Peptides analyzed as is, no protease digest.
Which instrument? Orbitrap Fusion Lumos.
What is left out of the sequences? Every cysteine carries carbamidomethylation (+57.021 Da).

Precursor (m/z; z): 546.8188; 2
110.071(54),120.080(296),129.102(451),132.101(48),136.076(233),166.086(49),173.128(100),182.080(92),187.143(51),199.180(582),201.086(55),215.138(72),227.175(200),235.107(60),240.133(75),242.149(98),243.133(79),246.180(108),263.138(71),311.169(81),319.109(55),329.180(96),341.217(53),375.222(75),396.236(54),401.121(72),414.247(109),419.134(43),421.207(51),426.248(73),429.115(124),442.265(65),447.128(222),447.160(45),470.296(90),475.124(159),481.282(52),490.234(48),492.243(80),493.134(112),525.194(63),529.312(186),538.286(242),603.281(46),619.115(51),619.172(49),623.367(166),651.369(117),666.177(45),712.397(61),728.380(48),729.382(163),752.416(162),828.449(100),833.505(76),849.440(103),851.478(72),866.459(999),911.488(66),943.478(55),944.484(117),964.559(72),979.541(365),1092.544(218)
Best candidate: ILNTIYEKV (0.99)
Modifications: none
Molecular formula: C51H85N11O15
Error: +0.4 ppm
Intensity explained: 46%
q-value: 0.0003
Protein: Anoctamin-6 (ANO6, Q4KMQ2)
Neutral mass: 1091.623 Da
Order not shown by the fragments: K8-V9
Fragment assignments:
866.459: y7
199.180: a2
979.541: y8
538.286: y4
136.076: Imm-Y
227.175: b2
752.416: y6
651.369: y5
246.180: y2
849.440: y7-NH3
329.180: int LNT
311.169: int LNT-H2O
492.243: int NTIY
375.222: y3
215.138: int TI
442.265: b4
341.217: b3
421.207: int YEK
187.143: int TI-CO